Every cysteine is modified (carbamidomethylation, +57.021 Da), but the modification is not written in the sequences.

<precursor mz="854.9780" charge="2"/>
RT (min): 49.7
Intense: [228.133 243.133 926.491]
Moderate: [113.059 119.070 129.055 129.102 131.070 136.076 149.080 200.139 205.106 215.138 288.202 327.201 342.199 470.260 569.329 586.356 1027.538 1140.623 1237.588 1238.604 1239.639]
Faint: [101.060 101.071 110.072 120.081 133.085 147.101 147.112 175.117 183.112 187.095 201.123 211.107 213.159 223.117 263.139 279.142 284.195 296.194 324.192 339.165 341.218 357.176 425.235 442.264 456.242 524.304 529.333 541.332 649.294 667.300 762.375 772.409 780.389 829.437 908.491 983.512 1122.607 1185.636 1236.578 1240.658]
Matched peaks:
| m/z | ion |
|---|---|
| 147.112 | y1 +K |
| 529.333 | y5 |
| 586.356 | y6 +G |
| 772.409 | y8 +GE |
| 829.437 | y9 +G |
| 926.491 | y10 +P |
| 1027.538 | y11 +T |
| 1140.623 | y12 +L |
| 243.133 | b2 +LE |
| 342.199 | b3 +V |
| 470.260 | b4 +Q |
| 569.329 | b5 +V |
| 129.102 | y1-H2O |
| 1122.607 | y12-H2O |
| 324.192 | b3-H2O |
| 215.138 | a2 |
| 442.264 | a4 |
| 541.332 | a5 |
| 200.139 | int. VQ-CO |
| 213.159 | int. VL |
| 228.133 | int. VQ |
| 327.201 | int. VQV |
| 339.165 | int. EVQ-H2O |
| 341.218 | int. QVL |
| 357.176 | int. EVQ |
| 456.242 | int. EVQV |
| 101.071 | Q immonium |
Top candidate: LEVQVLTPGGEGPATIK
Estimated confidence: high
Runners-up: none close
Formula: C76H129N19O25
Share of listed intensity explained: 59%
Bond coverage: 11 of 16
Stretches of unproven order: L1-E2, G10-E11, P13-I16

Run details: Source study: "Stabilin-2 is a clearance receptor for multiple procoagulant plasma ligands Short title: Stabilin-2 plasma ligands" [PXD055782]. Species sampled: Homo sapiens. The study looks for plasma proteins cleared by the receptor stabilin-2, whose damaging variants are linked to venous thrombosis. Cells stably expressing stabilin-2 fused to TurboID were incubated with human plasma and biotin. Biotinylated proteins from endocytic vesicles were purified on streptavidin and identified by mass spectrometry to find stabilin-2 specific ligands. Experimental condition: material: cultured cells incubated with human plasma; treatment: human plasma and biotin (TurboID proximity labeling); extract: streptavidin pull-down of biotinylated proteins. Enzyme used for proteolysis: trypsin. Fragmentation: HCD; instrument: Q Exactive.